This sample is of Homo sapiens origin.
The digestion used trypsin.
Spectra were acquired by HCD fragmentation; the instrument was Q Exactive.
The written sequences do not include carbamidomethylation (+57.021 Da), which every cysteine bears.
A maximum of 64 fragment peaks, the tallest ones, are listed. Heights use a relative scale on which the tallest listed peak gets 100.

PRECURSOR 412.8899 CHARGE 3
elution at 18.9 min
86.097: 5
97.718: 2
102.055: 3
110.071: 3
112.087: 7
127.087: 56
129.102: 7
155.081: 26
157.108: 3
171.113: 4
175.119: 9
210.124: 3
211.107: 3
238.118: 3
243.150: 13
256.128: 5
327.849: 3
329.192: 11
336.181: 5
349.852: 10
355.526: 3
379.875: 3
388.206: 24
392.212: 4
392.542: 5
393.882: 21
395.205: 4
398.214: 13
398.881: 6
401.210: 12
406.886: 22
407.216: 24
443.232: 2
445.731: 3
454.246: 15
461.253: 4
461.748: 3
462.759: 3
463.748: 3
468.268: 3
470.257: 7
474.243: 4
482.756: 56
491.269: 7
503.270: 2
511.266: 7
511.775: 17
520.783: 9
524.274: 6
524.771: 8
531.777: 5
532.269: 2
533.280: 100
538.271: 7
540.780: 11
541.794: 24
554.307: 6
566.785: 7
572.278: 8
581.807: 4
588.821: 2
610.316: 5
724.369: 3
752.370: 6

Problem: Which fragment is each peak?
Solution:
533.280 → y(10)-NH3(2+)
482.756 → y(9)-NH3(2+)
127.087 → a(2)
155.081 → b(2)
407.216 → prec-NH3(3+)
541.794 → y(10)(2+)
406.886 → prec-H2O(3+)
393.882 → y(11)(3+)
454.246 → y(8)-NH3(2+)
243.150 → y(4)(2+)
329.192 → y(3)
175.119 → y(1)
491.269 → y(9)(2+)
112.087 → imm. R-NH3
752.370 → b(8)
336.181 → y(6)(2+)
531.777 → b(11)(2+)
256.128 → b(3)
474.243 → b(10)-H2O(2+)
581.807 → y(11)-NH3(2+)
327.849 → y(9)(3+)
462.759 → y(8)(2+)
102.055 → imm. E
468.268 → y(4)-NH3
238.118 → b(3)-H2O
724.369 → a(8)
157.108 → y(1)-H2O
445.731 → b(9)-H2O(2+)

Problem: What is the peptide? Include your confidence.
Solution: GPTGPRGERGPR
Confidence: 99%